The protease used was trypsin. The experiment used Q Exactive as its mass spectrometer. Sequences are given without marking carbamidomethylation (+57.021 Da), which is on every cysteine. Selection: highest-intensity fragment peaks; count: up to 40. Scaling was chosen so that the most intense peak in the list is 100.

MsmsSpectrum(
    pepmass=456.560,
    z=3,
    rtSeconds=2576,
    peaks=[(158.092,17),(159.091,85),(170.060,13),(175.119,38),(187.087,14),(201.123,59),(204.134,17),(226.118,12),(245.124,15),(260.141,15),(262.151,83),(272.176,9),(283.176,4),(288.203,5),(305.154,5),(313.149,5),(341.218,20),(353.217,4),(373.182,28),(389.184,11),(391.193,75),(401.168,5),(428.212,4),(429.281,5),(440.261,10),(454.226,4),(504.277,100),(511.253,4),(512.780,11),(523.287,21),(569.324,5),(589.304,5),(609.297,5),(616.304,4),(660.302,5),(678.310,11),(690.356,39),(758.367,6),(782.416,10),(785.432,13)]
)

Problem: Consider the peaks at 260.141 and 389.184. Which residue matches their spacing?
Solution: Difference 129.043, in line with glutamate (E) (residue mass 129.043).

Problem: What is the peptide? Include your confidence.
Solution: MKESTTWLESR, 99%

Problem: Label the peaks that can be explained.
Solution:
* 175.119 = y1
* 262.151 = y2
* 391.193 = y3
* 504.277 = y4
* 690.356 = y5
* 260.141 = b2
* 389.184 = b3
* 678.310 = b6
* 158.092 = y1-NH3
* 245.124 = y2-NH3
* 373.182 = y3-H2O
* 660.302 = b6-H2O
* 159.091 = Imm-W

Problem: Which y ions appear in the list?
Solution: y1, y2, y3, y4 and y5.

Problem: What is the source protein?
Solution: Alpha-2-macroglobulin isoform X1 (LOC106612536, A0ABM3FAW8), residues 1077 to 1087.

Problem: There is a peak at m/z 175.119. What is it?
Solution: The ion at m/z 175.119 is y1, corresponding to the last residue (R), charge 1+.

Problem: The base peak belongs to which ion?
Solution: m/z 504.277 corresponds to y4, i.e. the last 4 residues (LESR), charge 1+.